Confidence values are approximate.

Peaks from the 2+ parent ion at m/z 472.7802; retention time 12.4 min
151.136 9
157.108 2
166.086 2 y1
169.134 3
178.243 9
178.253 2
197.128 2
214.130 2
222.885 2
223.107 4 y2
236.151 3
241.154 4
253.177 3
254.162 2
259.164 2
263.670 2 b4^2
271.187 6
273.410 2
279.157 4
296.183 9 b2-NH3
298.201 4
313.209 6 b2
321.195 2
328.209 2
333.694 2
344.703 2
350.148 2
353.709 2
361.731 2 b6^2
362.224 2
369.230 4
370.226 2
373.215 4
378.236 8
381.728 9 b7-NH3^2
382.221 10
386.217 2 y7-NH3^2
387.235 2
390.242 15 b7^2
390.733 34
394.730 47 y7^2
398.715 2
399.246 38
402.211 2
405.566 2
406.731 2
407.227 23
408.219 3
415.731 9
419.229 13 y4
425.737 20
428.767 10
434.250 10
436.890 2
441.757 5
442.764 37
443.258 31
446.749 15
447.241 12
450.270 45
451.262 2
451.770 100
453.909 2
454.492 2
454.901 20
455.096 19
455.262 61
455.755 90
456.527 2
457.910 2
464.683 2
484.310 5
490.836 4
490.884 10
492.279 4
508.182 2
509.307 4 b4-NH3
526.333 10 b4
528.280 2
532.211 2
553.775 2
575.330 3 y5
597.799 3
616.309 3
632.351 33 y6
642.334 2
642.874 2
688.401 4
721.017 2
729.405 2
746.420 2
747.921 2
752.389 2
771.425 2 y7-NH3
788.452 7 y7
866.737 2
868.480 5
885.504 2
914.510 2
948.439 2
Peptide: RRGRPVGF (99%)
PTMs: none
Molecular formula: C41H69N17O9
Theoretical neutral mass: 943.5464 Da
Error: -0.6 ppm
Explained intensity: 18%
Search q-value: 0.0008
Species: Homo sapiens
Neutral mass: 943.546 Da
Order not fixed by the main ion series: P5-V6

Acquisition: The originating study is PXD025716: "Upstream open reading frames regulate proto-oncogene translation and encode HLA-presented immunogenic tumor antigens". The material is from Homo sapiens. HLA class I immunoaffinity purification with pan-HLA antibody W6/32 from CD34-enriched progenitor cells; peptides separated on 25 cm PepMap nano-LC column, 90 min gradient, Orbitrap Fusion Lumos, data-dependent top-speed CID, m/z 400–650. Recorded for this sample: material: CD34-enriched hematopoietic progenitor cells from mobilized blood; clinical group: benign (no hematological malignancy); extract: HLA class I peptides (W6/32 immunoaffinity); method: nano-LC-MS/MS, Orbitrap Fusion Lumos, CID, positive. The spectra come from peptides that were not subjected to protease digestion. The peptide ions were fragmented by CID.